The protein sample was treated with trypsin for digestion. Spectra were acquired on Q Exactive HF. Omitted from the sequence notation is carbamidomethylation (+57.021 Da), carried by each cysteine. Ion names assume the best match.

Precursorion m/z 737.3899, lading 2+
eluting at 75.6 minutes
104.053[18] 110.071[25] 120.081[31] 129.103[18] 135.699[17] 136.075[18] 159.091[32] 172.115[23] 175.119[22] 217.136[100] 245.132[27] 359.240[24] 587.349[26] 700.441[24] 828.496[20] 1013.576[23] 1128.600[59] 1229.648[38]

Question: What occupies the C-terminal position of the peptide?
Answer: Arginine, i.e. R.

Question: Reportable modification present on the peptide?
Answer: Modifications to report: none.

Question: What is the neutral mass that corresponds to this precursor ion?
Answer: A neutral mass of 1472.765 Da follows from (m/z − 1.00728) × 2.

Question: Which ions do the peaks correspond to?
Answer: 175.119: y1, 359.240: y3, 587.349: y5, 700.441: y6, 828.496: y7, 1013.576: y9, 1128.600: y10, 1229.648: y11, 245.132: b2, 217.136: a2, 104.053: imm. M

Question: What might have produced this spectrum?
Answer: MLTDNAQLLDIAR
ID confidence: confident, 99%

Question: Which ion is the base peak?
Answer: That's a2 at m/z 217.136, in other words the first 2 residues (ML), charge 1+, minus CO.

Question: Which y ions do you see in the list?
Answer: y1, y3, y5, y6, y7, y9, y10 and y11.

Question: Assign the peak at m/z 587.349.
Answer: m/z 587.349, ion y5, the last 5 residues (LDIAR), charge 1+.

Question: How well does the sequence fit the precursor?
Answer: Expected m/z 737.3901; deviation -0.3 ppm.